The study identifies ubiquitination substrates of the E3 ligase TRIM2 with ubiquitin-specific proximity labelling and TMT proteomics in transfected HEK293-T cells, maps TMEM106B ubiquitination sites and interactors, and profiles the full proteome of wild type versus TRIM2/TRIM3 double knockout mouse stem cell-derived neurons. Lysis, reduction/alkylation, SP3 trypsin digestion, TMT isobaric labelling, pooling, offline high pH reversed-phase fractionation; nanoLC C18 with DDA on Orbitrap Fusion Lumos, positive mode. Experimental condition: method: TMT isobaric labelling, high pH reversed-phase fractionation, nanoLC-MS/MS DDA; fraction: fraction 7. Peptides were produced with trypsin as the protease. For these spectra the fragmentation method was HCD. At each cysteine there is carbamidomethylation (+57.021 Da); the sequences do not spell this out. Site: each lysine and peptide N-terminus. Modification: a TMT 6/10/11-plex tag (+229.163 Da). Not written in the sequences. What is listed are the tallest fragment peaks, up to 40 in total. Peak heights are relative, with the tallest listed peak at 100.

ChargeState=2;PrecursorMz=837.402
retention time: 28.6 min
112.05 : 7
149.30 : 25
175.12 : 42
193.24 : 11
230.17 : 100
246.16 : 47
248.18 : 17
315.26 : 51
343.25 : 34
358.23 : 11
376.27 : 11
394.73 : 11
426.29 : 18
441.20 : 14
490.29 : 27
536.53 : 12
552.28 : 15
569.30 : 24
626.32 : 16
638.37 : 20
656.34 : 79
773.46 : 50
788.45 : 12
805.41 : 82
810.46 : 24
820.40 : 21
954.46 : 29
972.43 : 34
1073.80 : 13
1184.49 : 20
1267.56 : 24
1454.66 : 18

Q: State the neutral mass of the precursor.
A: (m/z − 1.00728) × 2 = 1672.789 Da.

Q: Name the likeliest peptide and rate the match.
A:
  IM(ox)PDSNDSPPAER | 99%

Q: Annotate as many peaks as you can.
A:
175.12,y1
569.30,y5
656.34,y6
972.43,y9
1184.49,y11
343.25,b1
490.29,b2
552.28,y5-NH3
426.29,b2-CH4SO
638.37,b4-CH4SO
315.26,a1
805.41,p-CH4SO^2
230.17,cleaved tag

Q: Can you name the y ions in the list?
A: y1, y5, y6, y9 and y11.

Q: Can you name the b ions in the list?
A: b1 and b2.

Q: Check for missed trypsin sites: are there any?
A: Zero missed sites.

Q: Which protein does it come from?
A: Spindlin-1 (SPIN1, Q9Y657, Homo sapiens), residues 192 to 204 (not unique: other genes encoding it, 1).